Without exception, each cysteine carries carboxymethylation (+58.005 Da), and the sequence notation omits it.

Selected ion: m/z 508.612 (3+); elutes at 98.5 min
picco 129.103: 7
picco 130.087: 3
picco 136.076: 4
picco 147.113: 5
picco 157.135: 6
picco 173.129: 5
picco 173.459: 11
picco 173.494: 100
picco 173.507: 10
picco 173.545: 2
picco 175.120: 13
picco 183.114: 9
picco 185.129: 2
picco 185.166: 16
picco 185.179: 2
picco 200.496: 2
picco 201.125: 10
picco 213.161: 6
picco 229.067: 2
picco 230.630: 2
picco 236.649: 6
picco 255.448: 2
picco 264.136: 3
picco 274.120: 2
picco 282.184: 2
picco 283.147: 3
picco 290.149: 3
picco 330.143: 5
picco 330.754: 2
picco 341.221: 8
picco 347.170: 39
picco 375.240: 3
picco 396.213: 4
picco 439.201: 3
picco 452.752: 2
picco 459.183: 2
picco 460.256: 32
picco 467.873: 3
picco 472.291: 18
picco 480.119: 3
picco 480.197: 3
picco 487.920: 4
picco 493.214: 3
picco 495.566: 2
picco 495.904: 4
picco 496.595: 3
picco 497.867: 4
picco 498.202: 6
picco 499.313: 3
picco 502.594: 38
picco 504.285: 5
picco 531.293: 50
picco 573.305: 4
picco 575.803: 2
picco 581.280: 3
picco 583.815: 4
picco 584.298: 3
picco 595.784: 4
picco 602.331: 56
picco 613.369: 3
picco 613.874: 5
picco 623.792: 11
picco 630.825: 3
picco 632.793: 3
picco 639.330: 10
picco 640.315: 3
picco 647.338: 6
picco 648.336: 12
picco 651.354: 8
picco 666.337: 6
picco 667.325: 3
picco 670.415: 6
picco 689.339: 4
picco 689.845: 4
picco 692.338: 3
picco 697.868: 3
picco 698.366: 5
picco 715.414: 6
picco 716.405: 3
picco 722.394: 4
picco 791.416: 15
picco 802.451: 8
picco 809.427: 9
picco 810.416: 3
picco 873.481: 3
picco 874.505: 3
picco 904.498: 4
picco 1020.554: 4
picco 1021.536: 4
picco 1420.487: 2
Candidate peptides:
#1 VIQYFASIAAIGDR | firm
Mods: none | Elemental formula: C70H110N18O20 | Calculated mass: 1522.8144 Da | Explained intensity: 47% | Cleavages seen: 12 of 13 | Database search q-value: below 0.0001 | Observed mass: 1522.814 Da | Order not shown by the fragments: V1-I2
Identified fragments: 602.331 [y6], 531.293 [y5], 347.170 [y3], 460.256 [y4], 185.166 [a2], 791.416 [b7-H2O], 175.120 [y1], 201.125 [int(SI)], 809.427 [b7], 183.114 [int(SI-H2O)], 341.221 [b3], 802.451 [y8], 651.354 [b5], 157.135 [int(IA-CO)], 213.161 [b2], 647.338 [y12-H2O(2+)], 715.414 [y7], 173.129 [int(SI-CO)], 504.285 [b4], 330.143 [y3-NH3], 136.076 [Imm-Y], 722.394 [b6], 904.498 [b8-H2O], 1020.554 [y10], 439.201 [int(QYF)], 290.149 [y2], 873.481 [y9], 230.630 [y4(2+)], 185.129 [int(IA)]

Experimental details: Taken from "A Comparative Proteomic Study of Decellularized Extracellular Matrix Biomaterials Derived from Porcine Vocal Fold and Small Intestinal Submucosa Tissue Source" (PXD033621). The sample was obtained from Sus scrofa. Conditions of this sample: material: vocal fold; treatment: native (not decellularized). The protease here was trypsin. Instrument: Orbitrap Fusion.